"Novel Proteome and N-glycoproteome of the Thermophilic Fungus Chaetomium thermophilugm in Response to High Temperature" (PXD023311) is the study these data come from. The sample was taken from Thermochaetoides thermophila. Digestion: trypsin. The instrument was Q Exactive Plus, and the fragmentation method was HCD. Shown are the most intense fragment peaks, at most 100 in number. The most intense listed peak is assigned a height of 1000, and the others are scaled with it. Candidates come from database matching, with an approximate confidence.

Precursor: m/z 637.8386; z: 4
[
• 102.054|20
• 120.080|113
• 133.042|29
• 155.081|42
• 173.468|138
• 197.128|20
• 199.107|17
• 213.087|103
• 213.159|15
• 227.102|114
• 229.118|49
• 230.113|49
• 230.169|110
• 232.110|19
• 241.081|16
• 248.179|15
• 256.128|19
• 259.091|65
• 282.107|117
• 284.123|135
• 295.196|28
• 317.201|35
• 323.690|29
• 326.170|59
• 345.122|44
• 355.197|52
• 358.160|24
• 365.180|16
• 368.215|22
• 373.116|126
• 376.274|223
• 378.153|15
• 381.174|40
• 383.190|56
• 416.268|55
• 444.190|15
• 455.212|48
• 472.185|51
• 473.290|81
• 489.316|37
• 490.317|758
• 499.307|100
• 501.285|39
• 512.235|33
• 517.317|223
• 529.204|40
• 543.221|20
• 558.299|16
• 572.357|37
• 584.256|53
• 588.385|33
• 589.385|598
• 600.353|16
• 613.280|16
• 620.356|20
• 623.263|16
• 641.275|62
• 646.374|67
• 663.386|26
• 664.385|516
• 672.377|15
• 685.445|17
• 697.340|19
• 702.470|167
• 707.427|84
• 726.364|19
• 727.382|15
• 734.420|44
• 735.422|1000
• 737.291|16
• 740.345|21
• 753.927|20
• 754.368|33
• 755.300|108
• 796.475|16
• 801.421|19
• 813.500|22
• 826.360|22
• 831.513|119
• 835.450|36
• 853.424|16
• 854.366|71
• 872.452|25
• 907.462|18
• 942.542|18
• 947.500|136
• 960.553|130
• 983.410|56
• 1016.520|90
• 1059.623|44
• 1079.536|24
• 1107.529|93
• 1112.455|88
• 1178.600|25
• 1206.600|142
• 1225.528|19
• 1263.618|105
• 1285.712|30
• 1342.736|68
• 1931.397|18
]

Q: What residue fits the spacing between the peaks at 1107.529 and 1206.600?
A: The distance between the peaks is 99.071, which fits the residue mass of valine (V), 99.068.

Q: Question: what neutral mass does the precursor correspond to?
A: 2547.325 Da, where the mass equals 4 times (m/z − 1.00728).

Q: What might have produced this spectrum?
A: [TMT6plex]-SVTFAPDC[Carbamidomethyl]VGPEVEEIVNK[TMT6plex]
Conf.: almost certain, 99%
Lower-ranked matches: none in contention

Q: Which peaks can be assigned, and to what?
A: 376.274: y1, 490.317: y2, 589.385: y3, 295.196: y3^2+, 702.470: y4, 831.513: y5, 960.553: y6, 1059.623: y7, 1285.712: y9, 1342.736: y10, 801.421: y12^2+, 907.462: y14^2+, 1016.520: y16^2+, 317.201: b1, 416.268: b2, 517.317: b3, 664.385: b4, 735.422: b5, 947.500: b7, 1107.529: b8, 1206.600: b9, 1263.618: b10, 473.290: y2-NH3, 572.357: y3-NH3, 685.445: y4-NH3, 813.500: y5-H2O, 942.542: y6-H2O, 499.307: b3-H2O, 646.374: b4-H2O, 707.427: a5, 1079.536: a8, 1178.600: a9, 155.081: GP internal, 199.107: PE-CO internal, 213.087: PD internal, 213.159: IV internal, 227.102: PE internal, 229.118: EV internal, 241.081: EE-H2O internal, 259.091: EE internal, 284.123: APD internal, 326.170: PEV internal, 358.160: EVE internal, 373.116: PDC[Carbamidomethyl] internal, 383.190: VGPE internal, 455.212: PEVE internal, 472.185: PDC[Carbamidomethyl]V internal, 529.204: PDC[Carbamidomethyl]VG internal, 584.256: PEVEE internal, 697.340: PEVEEI internal, 102.054: imm(E), 120.080: imm(F), 133.042: imm(C(cam)), 230.169: whole tag

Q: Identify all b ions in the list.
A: b1, b2, b3, b4, b5, b7, b8, b9 and b10.